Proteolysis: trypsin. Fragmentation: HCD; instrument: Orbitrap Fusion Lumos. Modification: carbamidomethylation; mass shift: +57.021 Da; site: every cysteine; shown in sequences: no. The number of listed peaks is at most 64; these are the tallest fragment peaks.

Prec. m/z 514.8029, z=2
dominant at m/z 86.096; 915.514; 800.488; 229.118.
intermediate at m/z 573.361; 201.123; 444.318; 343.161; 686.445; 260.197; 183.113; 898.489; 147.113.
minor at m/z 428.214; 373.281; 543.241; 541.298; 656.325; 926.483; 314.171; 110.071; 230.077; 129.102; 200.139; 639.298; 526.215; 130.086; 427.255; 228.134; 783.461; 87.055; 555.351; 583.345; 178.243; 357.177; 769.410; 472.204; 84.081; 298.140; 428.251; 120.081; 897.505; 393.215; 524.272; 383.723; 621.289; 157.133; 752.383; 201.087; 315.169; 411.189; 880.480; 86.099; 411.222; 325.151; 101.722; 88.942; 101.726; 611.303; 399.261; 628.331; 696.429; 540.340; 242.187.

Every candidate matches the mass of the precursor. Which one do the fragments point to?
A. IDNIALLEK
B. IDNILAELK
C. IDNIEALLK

C, sequence IDNIEALLK. Matched b and y ions stand at 7 for A, 9 for B and 12 for C.

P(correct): 99%
What each peak is: 86.096: imm L/I; 915.514: y8; 800.488: y7; 229.118: b2; 573.361: y5; 201.123: a2; 444.318: y4; 343.161: b3; 686.445: y6; 260.197: y2; 898.489: y8-17; 147.113: y1; 428.214: internal NIEA; 373.281: y3; 656.325: b6; 314.171: internal IEA; 230.077: internal DN; 129.102: y1-18; 200.139: internal NI-28; 639.298: b6-17; 130.086: y1-17; 427.255: internal IEAL; 228.134: internal NI; 783.461: y7-17; 87.055: imm N; 555.351: y5-18; 357.177: internal NIE; 769.410: b7; 472.204: internal DNIE; 84.081: imm K-17; 897.505: y8-18; 752.383: b7-17; 201.087: internal EA; 315.169: a3; 325.151: b3-18; 628.331: a6; 242.187: y2-18